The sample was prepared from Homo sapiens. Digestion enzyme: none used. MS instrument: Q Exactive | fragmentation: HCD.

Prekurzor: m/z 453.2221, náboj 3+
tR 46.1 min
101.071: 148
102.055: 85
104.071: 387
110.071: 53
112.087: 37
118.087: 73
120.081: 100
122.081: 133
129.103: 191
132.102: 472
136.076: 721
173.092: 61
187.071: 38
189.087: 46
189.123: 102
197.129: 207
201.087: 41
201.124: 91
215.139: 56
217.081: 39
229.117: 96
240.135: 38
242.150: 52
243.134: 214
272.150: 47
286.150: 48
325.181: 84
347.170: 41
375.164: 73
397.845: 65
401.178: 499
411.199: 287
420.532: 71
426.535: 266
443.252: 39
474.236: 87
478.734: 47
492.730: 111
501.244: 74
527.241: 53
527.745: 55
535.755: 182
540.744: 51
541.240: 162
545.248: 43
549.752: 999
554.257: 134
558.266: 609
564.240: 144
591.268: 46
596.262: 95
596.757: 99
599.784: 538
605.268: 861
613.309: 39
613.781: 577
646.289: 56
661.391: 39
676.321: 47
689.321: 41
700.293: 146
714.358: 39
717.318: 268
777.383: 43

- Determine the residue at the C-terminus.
  Leucine or isoleucine, written L/I.

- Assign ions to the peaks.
  Imm-Q (101.071); Imm-E (102.055); Imm-R-17 (112.087); y1 (132.102); Imm-Y (136.076); y2-18 (242.150); y2-17 (243.134); b2 (286.150); b3 (401.178); b6^2 (411.199); b7^2 (492.730); b8-18^2 (540.744); b8-17^2 (541.240); b8^2 (549.752); b4 (564.240); b9-17^2 (605.268); b9^2 (613.781); y6-17 (777.383)

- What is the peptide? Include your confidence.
  REDYTRYNQL
Confidence in the match: high

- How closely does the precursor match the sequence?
  Computed m/z 453.2214, giving +1.6 ppm error.

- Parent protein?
  U3 small nucleolar ribonucleoprotein protein IMP3 (IMP3, Q9NV31), residues 42 to 51.

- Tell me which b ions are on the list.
  b2, b3, b4, b6, b7, b8 and b9.